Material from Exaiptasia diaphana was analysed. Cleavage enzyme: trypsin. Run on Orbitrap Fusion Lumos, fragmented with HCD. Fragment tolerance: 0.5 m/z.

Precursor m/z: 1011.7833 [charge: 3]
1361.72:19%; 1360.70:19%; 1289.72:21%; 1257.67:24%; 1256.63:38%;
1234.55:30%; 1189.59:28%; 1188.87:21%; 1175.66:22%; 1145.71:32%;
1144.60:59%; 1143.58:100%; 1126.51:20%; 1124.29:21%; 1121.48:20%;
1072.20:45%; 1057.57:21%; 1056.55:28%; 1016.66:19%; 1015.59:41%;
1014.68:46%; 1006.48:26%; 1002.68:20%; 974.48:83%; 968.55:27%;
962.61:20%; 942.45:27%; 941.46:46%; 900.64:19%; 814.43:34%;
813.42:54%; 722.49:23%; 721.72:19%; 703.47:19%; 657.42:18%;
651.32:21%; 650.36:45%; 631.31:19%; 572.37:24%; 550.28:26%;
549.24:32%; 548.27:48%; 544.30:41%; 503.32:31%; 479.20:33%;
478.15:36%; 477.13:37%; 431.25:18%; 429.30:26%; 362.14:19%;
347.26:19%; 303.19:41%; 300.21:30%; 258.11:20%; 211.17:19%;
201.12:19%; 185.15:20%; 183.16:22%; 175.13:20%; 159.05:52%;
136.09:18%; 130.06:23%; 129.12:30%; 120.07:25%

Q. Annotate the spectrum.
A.
ion	m/z
imm(F)	120.07
imm(Y)	136.09
imm(W)	159.05
y1	175.13
a2	183.16
b2	211.17
y2	303.19
y4	503.32
y9^2+	572.37
y5	650.36
y5 iso1	651.32
b6	657.42
y6	813.42
y6 iso1	814.43
y14^2+	900.64
y7	941.46
y7 iso1	942.45
y24^3+	974.48
y8	1056.55
y8 iso1	1057.57
y17^2+	1072.20
y9-NH3	1126.51
y9	1143.58
y9 iso1	1144.60
b11	1234.55
y10	1256.63
y10 iso1	1257.67

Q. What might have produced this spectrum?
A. IPSDEDSFNNDIEDWISDKYFAEQR
Match confidence: high

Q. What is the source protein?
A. Lipoxygenase domain-containing protein (A0A913X8E2), residues 151 to 175.